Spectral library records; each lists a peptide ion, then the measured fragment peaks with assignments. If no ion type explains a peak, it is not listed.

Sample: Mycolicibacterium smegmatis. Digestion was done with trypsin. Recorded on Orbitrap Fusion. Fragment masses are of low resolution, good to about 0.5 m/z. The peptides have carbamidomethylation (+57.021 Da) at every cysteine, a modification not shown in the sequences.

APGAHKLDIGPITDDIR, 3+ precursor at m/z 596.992
175.10 31.1 = y1
226.15 15.1 = b3
264.24 16.6 = b8(3+)
288.22 100.0 = y2
403.22 41.7 = y3
415.24 32.5 = y7(2+)
434.35 14.9 = b5
619.36 88.0 = y5
620.29 24.6 = y5 M+1
732.44 35.5 = y6
829.47 41.9 = y7
886.54 24.8 = y8
Match confidence: very high, 99%

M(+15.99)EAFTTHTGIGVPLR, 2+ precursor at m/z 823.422
175.10 87.6 = y1
277.04 59.0 = b2
288.27 34.7 = y2
348.09 100.0 = b3
385.30 82.6 = y3
477.30 28.2 = b4-H2O
541.28 35.9 = y5
650.28 34.9 = y12(2+)
711.42 57.5 = y7
812.61 49.9 = y8
814.73 51.9 = precursor-H2O(2+)
949.68 67.5 = y9
1050.62 41.5 = y10
1051.64 33.5 = y10 M+1
1151.66 63.0 = y11
1152.63 49.2 = y11 M+1
Match confidence: very high, 99%